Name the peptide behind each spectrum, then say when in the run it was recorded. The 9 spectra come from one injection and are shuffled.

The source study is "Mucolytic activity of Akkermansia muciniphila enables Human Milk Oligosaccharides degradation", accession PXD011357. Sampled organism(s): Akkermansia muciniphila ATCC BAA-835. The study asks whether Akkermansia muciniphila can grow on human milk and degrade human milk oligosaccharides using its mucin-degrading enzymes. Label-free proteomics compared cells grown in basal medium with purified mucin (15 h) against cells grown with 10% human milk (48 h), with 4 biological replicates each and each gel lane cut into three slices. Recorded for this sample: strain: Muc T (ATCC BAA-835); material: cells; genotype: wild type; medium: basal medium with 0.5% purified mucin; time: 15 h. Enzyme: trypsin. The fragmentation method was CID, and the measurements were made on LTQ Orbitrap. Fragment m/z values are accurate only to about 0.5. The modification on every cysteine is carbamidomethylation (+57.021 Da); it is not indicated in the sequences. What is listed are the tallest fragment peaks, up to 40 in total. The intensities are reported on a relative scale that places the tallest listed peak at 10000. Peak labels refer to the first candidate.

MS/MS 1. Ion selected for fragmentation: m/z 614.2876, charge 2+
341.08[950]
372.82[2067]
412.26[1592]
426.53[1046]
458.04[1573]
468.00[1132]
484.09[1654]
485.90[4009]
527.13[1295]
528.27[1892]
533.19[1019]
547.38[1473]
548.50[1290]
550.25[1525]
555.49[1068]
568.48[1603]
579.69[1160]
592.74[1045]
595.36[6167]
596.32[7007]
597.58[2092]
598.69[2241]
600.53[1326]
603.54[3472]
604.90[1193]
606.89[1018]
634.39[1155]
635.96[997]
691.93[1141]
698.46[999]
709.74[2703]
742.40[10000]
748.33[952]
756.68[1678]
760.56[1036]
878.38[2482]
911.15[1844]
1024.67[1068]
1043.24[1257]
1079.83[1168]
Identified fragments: [(742.40, "y6"), (595.36, "y5"), (485.90, "b5"), (372.82, "b4"), (528.27, "y9++"), (911.15, "b8"), (468.00, "b5-H2O")]
Possible peptides:
#1 GDEALFDYAAR, probability 99%
Retention time: 31.7 min

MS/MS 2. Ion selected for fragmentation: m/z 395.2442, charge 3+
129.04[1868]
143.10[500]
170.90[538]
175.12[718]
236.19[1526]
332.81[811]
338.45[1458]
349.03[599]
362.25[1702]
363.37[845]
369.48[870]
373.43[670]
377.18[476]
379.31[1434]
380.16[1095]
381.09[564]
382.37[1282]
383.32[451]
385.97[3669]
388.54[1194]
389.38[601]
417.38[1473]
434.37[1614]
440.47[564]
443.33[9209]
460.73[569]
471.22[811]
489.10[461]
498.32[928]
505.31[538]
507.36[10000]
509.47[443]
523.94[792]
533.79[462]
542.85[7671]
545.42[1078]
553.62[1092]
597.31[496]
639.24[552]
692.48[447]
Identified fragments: [(507.36, "y9++"), (443.33, "y8++"), (542.85, "y10++"), (385.97, "y7-H2O++"), (434.37, "y8-H2O++"), (417.38, "y3"), (379.31, "b4-NH3"), (545.42, "y4"), (498.32, "y9-H2O++"), (175.12, "y1"), (505.31, "b10++"), (143.10, "a2")]
Possible peptides:
#1 VAKPGSVKLER, probability 99%
Retention time: 11.8 min

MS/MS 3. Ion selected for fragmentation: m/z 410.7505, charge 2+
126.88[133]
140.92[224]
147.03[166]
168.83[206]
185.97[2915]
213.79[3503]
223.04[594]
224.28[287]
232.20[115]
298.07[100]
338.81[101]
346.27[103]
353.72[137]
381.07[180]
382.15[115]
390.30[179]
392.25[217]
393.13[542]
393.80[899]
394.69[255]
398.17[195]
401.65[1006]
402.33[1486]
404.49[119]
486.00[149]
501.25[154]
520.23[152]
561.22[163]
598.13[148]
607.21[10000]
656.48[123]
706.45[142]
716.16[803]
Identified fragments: [(607.21, "y5"), (213.79, "b2"), (185.97, "a2"), (401.65, "parent-H2O++")]
Possible peptides:
#1 NVSFILK, probability 95%
Retention time: 30.8 min

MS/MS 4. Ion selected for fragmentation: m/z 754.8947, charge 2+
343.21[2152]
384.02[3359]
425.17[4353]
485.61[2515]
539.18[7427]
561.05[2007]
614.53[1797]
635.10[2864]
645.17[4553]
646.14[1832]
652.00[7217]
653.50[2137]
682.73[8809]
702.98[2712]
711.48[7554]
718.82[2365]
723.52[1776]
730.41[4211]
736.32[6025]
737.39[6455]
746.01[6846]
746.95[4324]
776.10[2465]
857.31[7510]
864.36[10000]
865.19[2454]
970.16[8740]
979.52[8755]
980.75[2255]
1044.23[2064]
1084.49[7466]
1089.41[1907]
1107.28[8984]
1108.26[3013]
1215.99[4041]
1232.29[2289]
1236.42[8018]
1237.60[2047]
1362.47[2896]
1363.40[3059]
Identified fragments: [(864.36, "y7"), (1107.28, "y9"), (682.73, "y11++"), (979.52, "y8"), (970.16, "b9"), (1236.42, "y10"), (711.48, "y12++"), (857.31, "b8"), (1084.49, "b10"), (539.18, "y4"), (652.00, "y5"), (746.01, "parent-H2O++"), (645.17, "b6"), (425.17, "y3"), (384.02, "b4-H2O"), (1363.40, "b12 M+1"), (1108.26, "y9 M+1"), (1362.47, "b12"), (635.10, "y5-NH3"), (485.61, "b9++"), (865.19, "y7 M+1"), (1237.60, "y10 M+1"), (1089.41, "y9-H2O"), (646.14, "b6 M+1")]
Possible peptides:
#1 SGKEQDIVLNMFK, probability 99%
Retention time: 38.4 min

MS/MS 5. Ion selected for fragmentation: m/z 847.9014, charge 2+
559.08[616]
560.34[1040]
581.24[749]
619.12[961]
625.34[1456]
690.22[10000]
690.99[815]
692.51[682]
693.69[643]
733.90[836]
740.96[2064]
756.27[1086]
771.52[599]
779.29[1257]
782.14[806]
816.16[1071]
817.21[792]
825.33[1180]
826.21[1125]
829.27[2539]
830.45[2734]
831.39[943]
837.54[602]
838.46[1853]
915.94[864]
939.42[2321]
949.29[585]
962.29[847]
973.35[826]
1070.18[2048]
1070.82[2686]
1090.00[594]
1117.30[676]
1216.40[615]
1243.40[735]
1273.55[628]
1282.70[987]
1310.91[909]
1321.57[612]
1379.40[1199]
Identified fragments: [(690.22, "y11++"), (939.42, "y7"), (740.96, "y12++"), (1070.18, "y8"), (625.34, "b6"), (779.29, "y6"), (1379.40, "y11"), (756.27, "b7"), (1282.70, "y10"), (581.24, "y4"), (1243.40, "b11")]
Possible peptides:
#1 DVTPLVMCPTEYNR, probability 99%
Retention time: 32.2 min

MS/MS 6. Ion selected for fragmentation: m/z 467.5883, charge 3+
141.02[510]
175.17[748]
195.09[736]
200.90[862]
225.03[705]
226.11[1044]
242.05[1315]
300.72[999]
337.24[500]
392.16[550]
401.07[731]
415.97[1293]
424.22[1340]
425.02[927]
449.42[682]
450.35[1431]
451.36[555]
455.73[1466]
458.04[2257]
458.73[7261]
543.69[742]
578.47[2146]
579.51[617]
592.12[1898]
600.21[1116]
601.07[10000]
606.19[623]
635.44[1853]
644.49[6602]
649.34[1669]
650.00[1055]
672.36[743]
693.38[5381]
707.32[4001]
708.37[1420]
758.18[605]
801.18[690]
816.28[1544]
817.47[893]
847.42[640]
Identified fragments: [(601.07, "y11++"), (644.49, "y12++"), (635.44, "y12-H2O++"), (600.21, "y5"), (300.72, "y5++"), (200.90, "b2"), (175.17, "y1"), (801.18, "b8"), (392.16, "b8-H2O++")]
Possible peptides:
#1 LSDGKAQTPQSIR, probability 99%
Retention time: 11.9 min

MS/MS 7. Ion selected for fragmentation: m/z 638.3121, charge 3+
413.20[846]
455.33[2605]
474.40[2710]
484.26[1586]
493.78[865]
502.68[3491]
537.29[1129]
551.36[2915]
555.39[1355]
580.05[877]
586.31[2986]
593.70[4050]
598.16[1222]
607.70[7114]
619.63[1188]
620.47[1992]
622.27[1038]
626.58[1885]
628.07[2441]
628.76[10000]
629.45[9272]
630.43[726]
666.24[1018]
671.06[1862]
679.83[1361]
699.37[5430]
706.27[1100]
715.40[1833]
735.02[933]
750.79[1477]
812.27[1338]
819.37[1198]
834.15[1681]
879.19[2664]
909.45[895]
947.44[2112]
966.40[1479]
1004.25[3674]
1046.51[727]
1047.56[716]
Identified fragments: [(607.70, "b11++"), (699.37, "y7"), (1004.25, "b9"), (502.68, "b9++"), (551.36, "b10++"), (474.40, "b8++"), (879.19, "y16++"), (455.33, "y9++"), (947.44, "b8"), (715.40, "b14++"), (834.15, "b7"), (484.26, "y4"), (966.40, "y10"), (750.79, "b15++"), (679.83, "b13++"), (555.39, "y5"), (812.27, "y8"), (598.16, "y12++"), (819.37, "b16++"), (537.29, "y5-H2O"), (706.27, "b14-H2O++"), (666.24, "y13++"), (735.02, "y14++"), (909.45, "y9"), (493.78, "b9-H2O++"), (413.20, "y3")]
Possible peptides:
#1 GVCQHHDLGPLGSAAHTR, probability 99%
Retention time: 15.7 min

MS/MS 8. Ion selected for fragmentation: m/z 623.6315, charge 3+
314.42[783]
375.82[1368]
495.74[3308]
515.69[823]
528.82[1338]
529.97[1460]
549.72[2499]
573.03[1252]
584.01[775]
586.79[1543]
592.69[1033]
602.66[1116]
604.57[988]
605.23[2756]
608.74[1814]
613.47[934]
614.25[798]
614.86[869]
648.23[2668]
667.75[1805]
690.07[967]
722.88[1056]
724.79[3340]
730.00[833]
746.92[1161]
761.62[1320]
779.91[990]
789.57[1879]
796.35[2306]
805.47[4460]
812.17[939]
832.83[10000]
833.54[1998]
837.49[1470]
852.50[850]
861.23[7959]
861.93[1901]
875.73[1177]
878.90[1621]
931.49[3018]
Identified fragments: [(832.83, "y15++"), (861.23, "y16++"), (805.47, "b15++"), (724.79, "y13++"), (495.74, "y9++"), (648.23, "y6"), (796.35, "b15-H2O++"), (789.57, "y14++"), (667.75, "y12++")]
Possible peptides:
#1 FGSEDVEDTKLSADDLK, probability 99%
Retention time: 25.9 min

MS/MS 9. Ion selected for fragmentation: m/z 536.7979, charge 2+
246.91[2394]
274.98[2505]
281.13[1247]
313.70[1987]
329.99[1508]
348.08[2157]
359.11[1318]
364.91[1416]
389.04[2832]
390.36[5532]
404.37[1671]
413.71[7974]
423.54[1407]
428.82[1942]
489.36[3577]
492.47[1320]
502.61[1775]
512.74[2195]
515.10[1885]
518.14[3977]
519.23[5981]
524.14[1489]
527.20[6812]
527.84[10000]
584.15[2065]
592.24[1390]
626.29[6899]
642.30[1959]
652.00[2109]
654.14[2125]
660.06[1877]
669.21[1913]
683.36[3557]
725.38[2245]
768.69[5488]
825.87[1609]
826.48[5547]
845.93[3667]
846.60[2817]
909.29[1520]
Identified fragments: [(527.84, "parent-H2O++"), (413.71, "y8++"), (626.29, "y6"), (826.48, "y8"), (390.36, "y4"), (489.36, "y5"), (683.36, "b6"), (246.91, "b2"), (725.38, "y7"), (348.08, "b3"), (584.15, "b5"), (313.70, "y6++")]
Possible peptides:
#1 FVTVHVTGGR, probability 99%
Retention time: 18.1 min